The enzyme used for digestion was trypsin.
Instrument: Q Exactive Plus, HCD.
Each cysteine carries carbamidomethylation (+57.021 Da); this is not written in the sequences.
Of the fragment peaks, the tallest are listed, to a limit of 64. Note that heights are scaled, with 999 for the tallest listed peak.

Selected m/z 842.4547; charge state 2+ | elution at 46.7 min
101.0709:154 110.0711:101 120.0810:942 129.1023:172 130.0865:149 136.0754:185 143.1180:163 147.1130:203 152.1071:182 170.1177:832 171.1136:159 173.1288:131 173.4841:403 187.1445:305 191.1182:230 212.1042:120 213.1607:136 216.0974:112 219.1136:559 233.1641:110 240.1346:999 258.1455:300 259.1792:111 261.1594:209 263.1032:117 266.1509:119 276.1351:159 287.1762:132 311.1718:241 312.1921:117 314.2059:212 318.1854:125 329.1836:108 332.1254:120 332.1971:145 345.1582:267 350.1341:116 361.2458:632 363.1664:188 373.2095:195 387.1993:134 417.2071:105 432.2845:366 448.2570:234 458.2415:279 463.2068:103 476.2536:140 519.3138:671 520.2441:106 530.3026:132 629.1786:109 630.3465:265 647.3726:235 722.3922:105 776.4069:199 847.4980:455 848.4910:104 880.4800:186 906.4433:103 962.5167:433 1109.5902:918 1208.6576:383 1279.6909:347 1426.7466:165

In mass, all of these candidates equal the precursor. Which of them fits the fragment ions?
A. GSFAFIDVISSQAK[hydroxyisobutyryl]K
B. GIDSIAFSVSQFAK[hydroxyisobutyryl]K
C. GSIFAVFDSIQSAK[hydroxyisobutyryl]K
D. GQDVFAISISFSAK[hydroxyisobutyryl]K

Answer: C
Ion matches (b and y): 6 for A, 4 for B, 14 for C and 4 for D.

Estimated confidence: 0.90
Peak labels: b3-H2O+ = 240.1346, F immonium = 120.0810, y9+ = 1109.5902, y4+ = 519.3138, y2+ = 361.2458, internal FA = 219.1136, y7+ = 847.4980, y8+ = 962.5167, y10+ = 1208.6576, y3+ = 432.2845, y11+ = 1279.6909, b3+ = 258.1455, b5-H2O+ = 458.2415, y5-NH3+ = 630.3465, internal SIQ-H2O = 311.1718, y5+ = 647.3726, a5+ = 448.2570, internal FA-CO = 191.1182, internal IF = 261.1594, y1+ = 147.1130, internal SAK[hydroxyisobutyryl] = 373.2095, y1-H2O+ = 129.1023, y12+ = 1426.7466, internal AV-CO = 143.1180, internal AV = 171.1136, Q immonium = 101.0709, y1-NH3+ = 130.0865, internal IFA = 332.1971, b5+ = 476.2536, b4-H2O+ = 387.1993, internal FDS-H2O = 332.1254, internal FD = 263.1032, internal FDS = 350.1341, internal QS = 216.0974, internal IF-CO = 233.1641, internal SIQ = 329.1836, b7+ = 722.3922, b9-H2O+ = 906.4433